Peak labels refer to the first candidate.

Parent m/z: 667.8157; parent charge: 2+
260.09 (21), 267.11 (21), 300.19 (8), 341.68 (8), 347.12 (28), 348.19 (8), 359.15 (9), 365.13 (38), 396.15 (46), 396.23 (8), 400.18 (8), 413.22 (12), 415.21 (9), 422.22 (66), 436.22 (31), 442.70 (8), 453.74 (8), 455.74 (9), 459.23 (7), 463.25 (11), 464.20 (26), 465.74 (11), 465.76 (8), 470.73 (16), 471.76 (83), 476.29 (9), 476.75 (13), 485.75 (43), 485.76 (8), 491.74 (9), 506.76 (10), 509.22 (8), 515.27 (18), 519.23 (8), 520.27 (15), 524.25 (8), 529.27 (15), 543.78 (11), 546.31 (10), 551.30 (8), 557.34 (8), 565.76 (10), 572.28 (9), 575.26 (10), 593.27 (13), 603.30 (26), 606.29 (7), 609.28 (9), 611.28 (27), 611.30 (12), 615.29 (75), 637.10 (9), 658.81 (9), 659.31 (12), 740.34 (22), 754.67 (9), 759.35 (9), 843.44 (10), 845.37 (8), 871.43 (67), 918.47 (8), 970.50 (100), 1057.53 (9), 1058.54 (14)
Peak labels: {"b8": 970.50, "b11++": 615.29, "b7": 871.43, "b3": 396.15, "b8++": 485.75, "y4": 365.13, "b7++": 436.22, "y4-H2O": 347.12, "b5": 611.28, "y11++": 603.30, "y5": 464.20, "b6-H2O": 740.34, "b2": 267.11, "y3-H2O": 260.09, "b9-H2O++": 520.27, "b9++": 529.27, "b8-H2O++": 476.75, "b5-H2O": 593.27, "p-H2O++ M+1": 659.31, "a7": 843.44, "p-H2O++": 658.81, "int(KSFL)": 476.29, "int(VSGD)": 359.15, "b9": 1057.53, "int(SFL)": 348.19, "int(LVS)": 300.19, "b4": 524.25, "b11-H2O++": 606.29}
Peptide candidates:
#1 (ac)-SHEKSFLVSGDS [firm, 99%]
Calculated monoisotopic mass: 1333.6150 Da; Precursor mass error: +1.4 ppm; Explained intensity: 60%; Bond coverage: 9 of 11; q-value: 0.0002; From protein: Protein lifeguard 1 (Grina, Q9ESF4); Residues: 2-13; Species: Mus musculus; Order not shown by the fragments: F6-L7, G10-D11

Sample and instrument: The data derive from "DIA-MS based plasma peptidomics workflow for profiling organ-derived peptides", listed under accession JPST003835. Species of origin: Mus musculus. The spectra come from peptides that were not subjected to protease digestion. The instrument was timsTOF HT.